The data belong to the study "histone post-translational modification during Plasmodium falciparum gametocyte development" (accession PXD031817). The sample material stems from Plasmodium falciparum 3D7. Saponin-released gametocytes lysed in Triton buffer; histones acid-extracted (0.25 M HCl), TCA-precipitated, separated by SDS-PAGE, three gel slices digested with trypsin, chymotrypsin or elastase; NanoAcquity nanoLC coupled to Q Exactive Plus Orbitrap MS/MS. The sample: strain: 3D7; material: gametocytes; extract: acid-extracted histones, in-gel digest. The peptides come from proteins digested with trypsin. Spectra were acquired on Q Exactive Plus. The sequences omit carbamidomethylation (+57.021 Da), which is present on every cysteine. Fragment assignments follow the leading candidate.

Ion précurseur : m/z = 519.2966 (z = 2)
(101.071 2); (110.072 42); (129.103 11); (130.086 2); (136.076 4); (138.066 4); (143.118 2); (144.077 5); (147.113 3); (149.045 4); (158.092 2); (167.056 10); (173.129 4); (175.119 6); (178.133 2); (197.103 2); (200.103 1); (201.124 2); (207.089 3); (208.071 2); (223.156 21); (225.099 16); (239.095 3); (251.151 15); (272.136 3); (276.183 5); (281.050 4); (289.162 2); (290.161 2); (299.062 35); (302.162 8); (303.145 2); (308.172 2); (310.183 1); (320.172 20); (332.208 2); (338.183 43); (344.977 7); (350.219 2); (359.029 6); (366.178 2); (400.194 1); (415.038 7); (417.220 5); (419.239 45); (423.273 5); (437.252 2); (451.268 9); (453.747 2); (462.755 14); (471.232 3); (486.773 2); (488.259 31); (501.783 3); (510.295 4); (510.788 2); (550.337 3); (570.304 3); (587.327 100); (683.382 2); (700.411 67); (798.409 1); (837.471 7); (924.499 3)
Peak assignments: y5 at 587.327; y6 at 700.411; y7++ at 419.239; b3 at 338.183; imm. H at 110.072; y4 at 488.259; int. HI-CO at 223.156; b3-H2O at 320.172; int. SH at 225.099; int. HI at 251.151; y8++ at 462.755; b4 at 451.268; y7 at 837.471; y1 at 175.119; a4 at 423.273; y3 at 417.220; parent-H2O++ at 510.295; a2 at 173.129; y2-NH3 at 272.136; b5 at 550.337; y5-NH3 at 570.304; y4-NH3 at 471.232; y8 at 924.499; int. SH-H2O at 207.089; parent-NH3++ at 510.788; b2 at 201.124; int. HIV at 350.219; y6-NH3 at 683.382; y8-H2O++ at 453.747; y1-NH3 at 158.092; y2 at 289.162; int. SHIV at 437.252; imm. Q at 101.071; int. SH-CO at 197.103; y3-NH3 at 400.194; int. AQ at 200.103
Sequences that fit: {"LSHIVAQNR": "secure"}
PTMs: none
Molecular formula: C44H76N16O13
Precursor error: +0.8 ppm
Bond coverage: 8 of 8
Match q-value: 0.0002
Measured neutral mass: 1036.579 Da